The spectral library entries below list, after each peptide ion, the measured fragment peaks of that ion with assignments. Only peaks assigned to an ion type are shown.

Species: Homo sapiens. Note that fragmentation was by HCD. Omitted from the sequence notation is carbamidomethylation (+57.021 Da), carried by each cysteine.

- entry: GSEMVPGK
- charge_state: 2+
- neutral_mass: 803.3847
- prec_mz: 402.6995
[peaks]
117.0662=96 "a2"
127.0503=81 "b2-H2O"
129.1022=79 "y1-H2O"
130.0865=23 "y1-NH3"
145.0606=113 "b2"
147.1125=26 "y1"
204.1341=98 "y2"
217.0830=28 "internal-SE"
233.0941=18 "internal-EM-CO"
256.0921=116 "b3-H2O"
261.0912=27 "internal-EM"
274.1030=93 "b3"
283.1758=32 "y3-H2O"
301.1865=999 "y3"
393.6933=43 "p-H2O(2+)"
400.2538=170 "y4"
531.2959=151 "y5"
642.3270=40 "y6-H2O"
660.3375=156 "y6"
How sure: confident, 99%

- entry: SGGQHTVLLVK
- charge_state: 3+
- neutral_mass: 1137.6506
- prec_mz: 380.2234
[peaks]
110.0715=400 "imm H"
117.0660=436 "a2"
129.1023=571 "y1-H2O"
130.0863=644 "y1-NH3"
145.0607=414 "b2"
147.1127=999 "y1"
186.0870=109 "internal-GQ"
213.1593=103 "internal-VL"
227.1750=116 "internal-LL"
246.1810=599 "y2"
314.2082=127 "internal-TVL"
359.2641=225 "y3"
396.2589=192 "y7-H2O(2+)"
405.2659=310 "y7(2+)"
460.2899=120 "y8-H2O(2+)"
472.3484=278 "y4"
488.8024=143 "y9-H2O(2+)"
497.8054=266 "y9(2+)"
517.3129=305 "y10-H2O(2+)"
526.3161=894 "y10(2+)"
571.4173=219 "y5"
672.4645=421 "y6"
780.3928=183 "b8"
791.5103=104 "y7-H2O"
809.5248=301 "y7"
How sure: confident, 99%

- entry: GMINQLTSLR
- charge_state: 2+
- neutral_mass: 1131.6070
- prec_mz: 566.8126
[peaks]
161.0750=243 "a2"
175.1198=422 "y1"
189.0701=263 "b2"
228.1351=146 "internal-IN"
243.1106=129 "internal-NQ"
356.1945=100 "internal-INQ"
375.2372=281 "y3"
476.2852=779 "y4"
589.3696=765 "y5"
699.4174=87 "y6-H2O"
700.4037=132 "y6-NH3"
717.4290=489 "y6"
814.4464=211 "y7-NH3"
831.4726=999 "y7"
944.5582=240 "y8"
How sure: confident, 99%

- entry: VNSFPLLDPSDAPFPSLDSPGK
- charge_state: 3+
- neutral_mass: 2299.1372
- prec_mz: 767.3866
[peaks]
183.1489=86 "internal-PL-CO"
185.0921=62 "internal-PS"
211.1438=114 "internal-PL"
214.1183=129 "b2"
217.1331=245 "internal-FP-CO"
245.1279=109 "internal-FP"
282.1073=74 "internal-DPS-H2O"
283.1395=130 "b3-H2O"
300.1184=152 "internal-DPS"
301.1502=117 "b3"
301.1869=170 "y3"
371.1545=135 "internal-PSDA"
388.2189=145 "y4"
400.7101=354 "y8(2+)"
415.1449=125 "internal-DPSD"
430.2081=117 "b4-H2O"
439.2543=382 "internal-PLLD"
503.2458=65 "y5"
522.7717=125 "y10(2+)"
616.3279=62 "y6"
658.3574=64 "b6"
703.3623=118 "y7"
707.8439=98 "y14(2+)"
771.4373=106 "b7"
800.4122=999 "y8"
886.4650=85 "b8"
926.9650=72 "y18(2+)"
947.4819=155 "y9"
1044.5332=731 "y10"
1115.5740=117 "y11"
1256.6157=122 "b12"
1414.6819=108 "y14"
How sure: confident, 99%

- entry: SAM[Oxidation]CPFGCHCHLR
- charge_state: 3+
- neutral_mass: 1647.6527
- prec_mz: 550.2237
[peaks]
110.0712=91 "imm H"
120.0806=146 "imm F"
131.0814=618 "a2"
133.0429=109 "imm C(cam)"
159.0764=278 "b2"
175.1189=421 "y1"
242.1133=100 "b3-CH4SO"
271.1764=77 "y2-NH3"
288.2025=171 "y2"
306.1112=128 "b3"
308.0730=120 "internal-M[Oxidation]C"
361.6789=146 "y5(2+)"
405.1592=83 "internal-CPF"
425.2616=208 "y3"
441.6948=70 "y6(2+)"
462.1805=78 "internal-CPFG"
470.2047=374 "y7(2+)"
528.8925=78 "p-CH4SO(3+)"
543.7393=543 "y8(2+)"
585.2922=381 "y4"
592.2653=999 "y9(2+)"
663.7691=226 "y10-NH3(2+)"
672.2805=243 "y10(2+)"
722.3510=332 "y5"
882.3839=132 "y6"
939.4034=493 "y7"
1086.4703=318 "y8"
1183.5239=350 "y9"
How sure: confident, 99%